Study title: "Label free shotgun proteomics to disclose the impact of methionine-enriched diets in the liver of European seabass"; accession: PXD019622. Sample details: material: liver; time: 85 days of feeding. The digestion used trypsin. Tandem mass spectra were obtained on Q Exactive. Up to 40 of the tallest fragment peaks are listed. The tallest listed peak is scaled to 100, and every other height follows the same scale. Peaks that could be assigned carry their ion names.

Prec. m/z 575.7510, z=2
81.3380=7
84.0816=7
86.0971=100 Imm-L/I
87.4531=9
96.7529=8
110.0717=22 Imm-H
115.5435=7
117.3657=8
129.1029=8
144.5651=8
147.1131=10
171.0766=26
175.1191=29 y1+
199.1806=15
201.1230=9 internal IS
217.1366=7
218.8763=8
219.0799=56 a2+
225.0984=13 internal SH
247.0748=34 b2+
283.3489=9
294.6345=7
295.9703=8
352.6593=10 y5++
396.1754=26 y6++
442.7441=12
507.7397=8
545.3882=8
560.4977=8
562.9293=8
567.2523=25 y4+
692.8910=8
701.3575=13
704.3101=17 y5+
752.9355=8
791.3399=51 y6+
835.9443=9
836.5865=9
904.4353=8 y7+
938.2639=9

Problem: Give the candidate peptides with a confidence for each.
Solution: DMISHNYDR
Confidence: almost certain

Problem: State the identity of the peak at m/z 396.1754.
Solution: The ion y6++ accounts for m/z 396.1754: the last 6 residues (SHNYDR), charge 2+.